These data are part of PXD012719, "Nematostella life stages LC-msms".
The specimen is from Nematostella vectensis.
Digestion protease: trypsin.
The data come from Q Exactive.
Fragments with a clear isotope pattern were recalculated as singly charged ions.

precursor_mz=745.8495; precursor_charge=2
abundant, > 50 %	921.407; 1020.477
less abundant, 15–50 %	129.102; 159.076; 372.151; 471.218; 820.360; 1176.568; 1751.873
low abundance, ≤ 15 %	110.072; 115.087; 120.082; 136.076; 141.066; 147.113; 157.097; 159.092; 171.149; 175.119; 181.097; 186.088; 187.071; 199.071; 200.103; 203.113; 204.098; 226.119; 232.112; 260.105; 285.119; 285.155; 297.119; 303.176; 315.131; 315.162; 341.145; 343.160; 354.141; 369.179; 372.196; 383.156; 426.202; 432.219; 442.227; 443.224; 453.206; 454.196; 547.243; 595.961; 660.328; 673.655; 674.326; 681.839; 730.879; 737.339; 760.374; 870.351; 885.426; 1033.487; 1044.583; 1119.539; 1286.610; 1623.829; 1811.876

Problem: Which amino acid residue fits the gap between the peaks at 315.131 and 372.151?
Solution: It works out to 57.020, which fits glycine (G) (residue mass 57.021).

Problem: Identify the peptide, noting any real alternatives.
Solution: DAQGVVTC(cam)LDEQR
ID confidence: confident

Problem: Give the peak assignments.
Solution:
int(GV-CO) 129.102
int(GV) 157.097
a2 159.076
y1 175.119
int(QG) 186.088
b2 187.071
int(AQ) 200.103
int(QGV) 285.155
b3-H2O 297.119
y2 303.176
b3 315.131
b4-H2O 354.141
b4 372.151
y3 432.219
a5 443.224
b5-H2O 453.206
b5-NH3 454.196
b5 471.218
y4 547.243
y5 660.328
p-NH3++ 737.339
y6 820.360
y7 921.407
y8 1020.477
y9 1119.539
y10 1176.568
y11-H2O 1286.610

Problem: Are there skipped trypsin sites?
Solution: Missed cleavages: none.

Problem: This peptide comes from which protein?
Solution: E1 ubiquitin-activating enzyme (NEMVEDRAFT_v1g129964, A7SSG6), residues 180 to 192.

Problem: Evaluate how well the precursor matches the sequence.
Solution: By calculation the m/z is 745.8488, which means an error of +0.9 ppm.